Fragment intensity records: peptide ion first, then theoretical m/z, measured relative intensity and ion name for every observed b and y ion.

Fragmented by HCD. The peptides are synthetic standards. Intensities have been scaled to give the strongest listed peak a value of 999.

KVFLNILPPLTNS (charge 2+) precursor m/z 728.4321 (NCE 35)
• 106.050 ... 10 y1
• 220.093 ... 158 y2
• 228.171 ... 21 b2
• 321.140 ... 92 y3
• 358.229 ... 27 b6^2
• 414.771 ... 102 b7^2
• 434.225 ... 10 y4
• 463.297 ... 82 b8^2
• 511.823 ... 20 b9^2
• 531.277 ... 127 y5
• 602.366 ... 69 b5
• 618.889 ... 8 b11^2
• 628.330 ... 999 y6
• 715.450 ... 285 b6
• 741.414 ... 28 y7
• 828.534 ... 593 b7
• 925.587 ... 58 b8
• 1022.640 ... 26 b9
• 1135.724 ... 100 b10
• 1236.771 ... 39 b11

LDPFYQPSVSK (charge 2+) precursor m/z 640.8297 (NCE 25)
• 147.113 ... 3 y1
• 229.118 ... 43 b2
• 234.145 ... 14 y2
• 326.171 ... 5 b3
• 333.213 ... 2 y3
• 404.714 ... 1 y7^2
• 420.245 ... 2 y4
• 473.239 ... 9 b4
• 478.248 ... 4 y8^2
• 517.298 ... 67 y5
• 526.774 ... 999 y9^2
• 584.288 ... 42 y10^2
• 636.303 ... 14 b5
• 645.357 ... 30 y6
• 764.361 ... 12 b6
• 808.420 ... 100 y7
• 955.488 ... 37 y8
• 1047.515 ... 3 b9
• 1052.541 ... 83 y9
• 1167.568 ... 8 y10

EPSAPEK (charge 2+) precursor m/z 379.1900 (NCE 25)
• 147.113 ... 109 y1
• 227.103 ... 123 b2
• 266.142 ... 28 y5^2
• 276.155 ... 70 y2
• 314.669 ... 92 y6^2
• 373.208 ... 999 y3
• 385.172 ... 9 b4
• 444.245 ... 154 y4
• 531.277 ... 492 y5
• 628.330 ... 13 y6

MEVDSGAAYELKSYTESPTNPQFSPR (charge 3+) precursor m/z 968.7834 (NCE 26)
• 175.119 ... 72 y1
• 261.090 ... 499 b2
• 272.172 ... 243 y2
• 359.204 ... 154 y3
• 360.159 ... 94 b3
• 366.195 ... 116 y6^2
• 423.217 ... 111 y7^2
• 475.186 ... 61 b4
• 506.272 ... 90 y4
• 522.267 ... 438 y9^2
• 562.218 ... 126 b5
• 565.783 ... 56 y10^2
• 731.383 ... 699 y6
• 845.426 ... 171 y7
• 926.465 ... 68 y16^2
• 946.474 ... 105 y8
• 1043.527 ... 999 y9
• 1072.518 ... 130 y18^2
• 1130.559 ... 95 y10
• 1172.066 ... 351 y21^2
• 1215.582 ... 133 y22^2
• 1259.601 ... 106 y11
• 1273.096 ... 220 y23^2
• 1322.630 ... 114 y24^2
• 1360.649 ... 101 y12
• 1523.713 ... 212 y13
• 1610.745 ... 91 y14

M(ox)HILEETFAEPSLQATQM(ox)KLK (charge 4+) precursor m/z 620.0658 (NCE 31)
• 147.113 ... 122 y1
• 260.197 ... 30 y2
• 285.102 ... 107 b2
• 398.186 ... 207 b3
• 420.904 ... 93 y11^3
• 511.270 ... 155 b4
• 582.326 ... 39 y10^2
• 630.853 ... 999 y11^2
• 640.312 ... 98 b5
• 695.374 ... 205 y12^2
• 730.893 ... 274 y13^2
• 764.433 ... 46 y6
• 769.355 ... 182 b6
• 804.427 ... 112 y14^2
• 835.471 ... 140 y7
• 854.951 ... 37 y15^2
• 870.403 ... 115 b7
• 963.529 ... 59 y8
• 1260.698 ... 38 y11

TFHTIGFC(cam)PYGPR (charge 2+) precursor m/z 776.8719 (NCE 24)
• 175.119 ... 8 y1
• 249.123 ... 12 b2
• 272.172 ... 15 y2
• 329.193 ... 35 y3
• 386.182 ... 391 b3
• 487.230 ... 280 b4
• 492.257 ... 7 y4
• 584.284 ... 9 y10^2
• 589.309 ... 100 y5
• 600.314 ... 168 b5
• 652.814 ... 999 y11^2
• 657.336 ... 80 b6
• 726.348 ... 61 y12^2
• 749.340 ... 112 y6
• 804.404 ... 50 b7
• 896.408 ... 152 y7
• 953.430 ... 823 y8
• 964.435 ... 58 b8
• 1061.487 ... 10 b9
• 1066.514 ... 388 y9
• 1167.562 ... 529 y10
• 1224.551 ... 26 b10
• 1281.572 ... 16 b11
• 1304.620 ... 64 y11

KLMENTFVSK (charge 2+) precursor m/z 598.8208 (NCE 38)
• 147.113 ... 999 y1
• 234.145 ... 839 y2
• 242.186 ... 118 b2
• 333.213 ... 164 y3
• 480.282 ... 165 y4
• 581.329 ... 309 y5
• 717.360 ... 155 b6
• 824.415 ... 160 y7
• 864.428 ... 203 b7
• 955.455 ... 323 y8
• 1068.539 ... 191 y9

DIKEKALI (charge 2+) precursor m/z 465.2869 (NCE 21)
• 132.102 ... 108 y1
• 229.118 ... 151 b2
• 245.186 ... 81 y2
• 316.223 ... 9 y3
• 351.231 ... 443 y6^2
• 357.213 ... 15 b3
• 399.740 ... 352 b7^2
• 407.773 ... 999 y7^2
• 444.318 ... 26 y4
• 486.256 ... 25 b4
• 573.361 ... 165 y5
• 614.351 ... 46 b5
• 685.388 ... 80 b6
• 701.456 ... 320 y6
• 798.472 ... 103 b7

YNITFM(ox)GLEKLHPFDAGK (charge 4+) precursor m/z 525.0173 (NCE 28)
• 147.113 ... 108 y1
• 204.134 ... 74 y2
• 275.171 ... 419 y3
• 278.114 ... 999 b2
• 317.663 ... 465 y6^2
• 386.193 ... 57 y7^2
• 390.198 ... 85 y4
• 391.198 ... 86 b3
• 437.907 ... 13 y12^3
• 486.919 ... 145 y13^3
• 492.245 ... 22 b4
• 506.782 ... 69 y9^2
• 535.941 ... 667 y14^3
• 537.267 ... 129 y5
• 569.624 ... 850 y15^3
• 569.957 ... 910 b14^3
• 571.304 ... 115 y10^2
• 607.319 ... 682 y16^3
• 627.846 ... 71 y11^2
• 634.320 ... 698 y6
• 639.314 ... 59 b5
• 645.333 ... 231 y17^3
• 656.356 ... 539 y12^2
• 729.874 ... 484 y13^2
• 803.408 ... 352 y14^2
• 853.932 ... 543 y15^2
• 854.432 ... 564 b14^2
• 884.462 ... 49 y8
• 1012.557 ... 16 y9
• 1311.706 ... 15 y12